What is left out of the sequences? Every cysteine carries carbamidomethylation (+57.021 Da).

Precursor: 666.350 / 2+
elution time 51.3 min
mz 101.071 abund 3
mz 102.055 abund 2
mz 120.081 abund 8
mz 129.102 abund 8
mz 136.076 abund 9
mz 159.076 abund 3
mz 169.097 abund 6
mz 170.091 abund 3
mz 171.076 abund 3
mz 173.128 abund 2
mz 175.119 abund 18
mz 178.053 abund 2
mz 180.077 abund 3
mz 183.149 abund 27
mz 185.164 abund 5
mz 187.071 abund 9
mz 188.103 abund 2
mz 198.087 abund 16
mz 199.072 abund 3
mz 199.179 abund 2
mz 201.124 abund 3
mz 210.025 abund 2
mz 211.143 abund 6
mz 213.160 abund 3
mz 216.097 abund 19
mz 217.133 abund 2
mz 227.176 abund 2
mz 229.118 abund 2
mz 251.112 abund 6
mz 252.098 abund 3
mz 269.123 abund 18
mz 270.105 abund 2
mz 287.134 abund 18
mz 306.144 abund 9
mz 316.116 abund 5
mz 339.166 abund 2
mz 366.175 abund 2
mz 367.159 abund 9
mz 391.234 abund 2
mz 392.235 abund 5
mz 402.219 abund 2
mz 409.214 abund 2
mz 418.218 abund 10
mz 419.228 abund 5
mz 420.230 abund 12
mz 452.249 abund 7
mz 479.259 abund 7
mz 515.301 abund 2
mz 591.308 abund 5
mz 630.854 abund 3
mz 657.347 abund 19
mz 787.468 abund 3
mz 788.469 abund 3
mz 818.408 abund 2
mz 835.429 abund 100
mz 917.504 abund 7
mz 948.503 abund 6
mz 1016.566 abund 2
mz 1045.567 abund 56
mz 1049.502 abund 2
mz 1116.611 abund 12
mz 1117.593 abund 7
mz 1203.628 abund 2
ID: QSAPIPFTSLDR, probability 99%
Mods: none; Formula: C59H94N16O19; Theoretical neutral mass: 1330.6881 Da; Explained intensity: 72%; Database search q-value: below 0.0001; From protein: Lipoprotein (RAM_43570, A0A9R0P6S1); Species: Amycolatopsis mediterranei; Observed mass: 1330.685 Da; Order taken from the database: P4-I5, P6-F7, T8-D11
Annotated peaks:
835.43: y7
1045.57: y9
183.15: int(PI-28)
657.35: precursor-18^2+
216.10: b2
287.13: b3
175.12: y1
269.12: b3-18
198.09: b2-18
1116.61: y10
418.22: y7^2+
367.16: b4-17
120.08: immonium F
479.26: b5-18
211.14: int(PI)
169.10: int(AP)
591.31: y5
101.07: a1
159.08: int(SA)
201.12: int(SL)
199.07: b2-17
1203.63: y11
409.21: y7-18^2+
173.13: int(SL-28)
366.18: b4-18
818.41: y7-17
270.11: b3-17
188.10: a2
229.12: int(LD)

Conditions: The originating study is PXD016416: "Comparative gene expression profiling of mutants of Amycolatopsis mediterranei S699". The sample material stems from Amycolatopsis mediterranei S699. The sample: material: cells. The protease here was trypsin. The experiment used Q Exactive as its mass spectrometer.